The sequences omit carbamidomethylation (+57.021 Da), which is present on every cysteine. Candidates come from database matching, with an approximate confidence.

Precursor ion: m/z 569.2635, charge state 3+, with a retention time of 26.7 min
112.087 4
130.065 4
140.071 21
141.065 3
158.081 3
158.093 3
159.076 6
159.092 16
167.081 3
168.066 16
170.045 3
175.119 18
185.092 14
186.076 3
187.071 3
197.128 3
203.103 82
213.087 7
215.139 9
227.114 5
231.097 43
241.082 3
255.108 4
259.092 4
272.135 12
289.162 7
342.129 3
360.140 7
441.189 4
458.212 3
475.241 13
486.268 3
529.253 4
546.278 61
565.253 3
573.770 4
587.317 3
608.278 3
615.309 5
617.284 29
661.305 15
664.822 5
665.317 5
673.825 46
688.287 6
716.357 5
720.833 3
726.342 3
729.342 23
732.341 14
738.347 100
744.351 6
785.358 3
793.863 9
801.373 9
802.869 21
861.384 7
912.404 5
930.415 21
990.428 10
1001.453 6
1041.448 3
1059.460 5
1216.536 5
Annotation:
175.119  y1
289.162  y2
475.241  y3
546.278  y4
661.305  y5
732.341  y6
861.384  y7
990.428  y8
573.770  y9^2
617.284  y10^2
673.825  y11^2
738.347  y12^2
802.869  y13^2
231.097  b2
360.140  b3
716.357  b6
158.093  y1-17
272.135  y2-17
458.212  y3-17
529.253  y4-17
565.253  y9-17^2
1216.536  y10-17
608.278  y10-18^2
664.822  y11-18^2
665.317  y11-17^2
729.342  y12-18^2
793.863  y13-18^2
213.087  b2-18
342.129  b3-18
203.103  a2
159.076  internal AD-28
187.071  internal AD
241.082  internal EE-18
259.092  internal EE
486.268  internal ELSR
112.087  R-17 immonium
159.092  W immonium
Best match: TEELSREEADAWNR
Estimated confidence: firm, 99%
Monoisotopic mass: 1704.7703 Da
Error: -1.0 ppm
Share of listed intensity explained: 78%
Observed mass: 1704.769 Da
Order not fixed by the main ion series: none

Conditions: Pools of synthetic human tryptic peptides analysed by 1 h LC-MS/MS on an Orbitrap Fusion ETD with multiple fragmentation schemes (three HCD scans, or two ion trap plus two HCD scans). MS/MS fragmentation: HCD. The sample consists of synthetic peptides.